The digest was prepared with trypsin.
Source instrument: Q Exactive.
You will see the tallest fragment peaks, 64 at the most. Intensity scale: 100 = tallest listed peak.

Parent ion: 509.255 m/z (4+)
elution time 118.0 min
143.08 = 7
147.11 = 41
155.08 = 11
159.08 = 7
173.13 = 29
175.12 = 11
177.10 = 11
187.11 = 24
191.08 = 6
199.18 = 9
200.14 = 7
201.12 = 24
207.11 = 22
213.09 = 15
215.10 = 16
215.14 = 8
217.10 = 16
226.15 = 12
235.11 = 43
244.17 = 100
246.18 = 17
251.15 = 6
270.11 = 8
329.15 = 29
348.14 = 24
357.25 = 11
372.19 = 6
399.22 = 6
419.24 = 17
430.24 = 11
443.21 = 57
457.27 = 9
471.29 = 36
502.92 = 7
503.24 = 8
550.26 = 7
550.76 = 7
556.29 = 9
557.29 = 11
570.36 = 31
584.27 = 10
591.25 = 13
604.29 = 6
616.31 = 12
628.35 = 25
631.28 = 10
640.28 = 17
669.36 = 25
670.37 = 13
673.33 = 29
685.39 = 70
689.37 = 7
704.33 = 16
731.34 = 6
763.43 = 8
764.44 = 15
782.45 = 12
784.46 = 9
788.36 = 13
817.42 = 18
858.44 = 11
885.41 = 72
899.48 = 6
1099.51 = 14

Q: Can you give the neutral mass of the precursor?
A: Multiplying (m/z − 1.00728) by 4 gives a neutral mass of 2032.991 Da.

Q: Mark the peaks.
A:
  147.11 y1
  244.17 y2
  357.25 y3
  471.29 y4
  570.36 y5
  685.39 y6
  784.46 y7
  899.48 y8
  235.11 b2
  226.15 y2-H2O
  217.10 b2-H2O
  348.14 b3-H2O
  207.11 a2
  270.11 GPD internal
  329.15 DVN internal
  372.19 KGEG internal
  430.24 PGFK internal
  616.31 PGFKGE internal

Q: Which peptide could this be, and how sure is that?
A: FSMPGFKGEGPDVDVNLPK (99%)

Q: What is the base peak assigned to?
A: Ion y2 is the peak at m/z 244.17: the last 2 residues (PK), charge 1+.

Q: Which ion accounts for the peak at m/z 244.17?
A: That's y2 at m/z 244.17, in other words the last 2 residues (PK), charge 1+.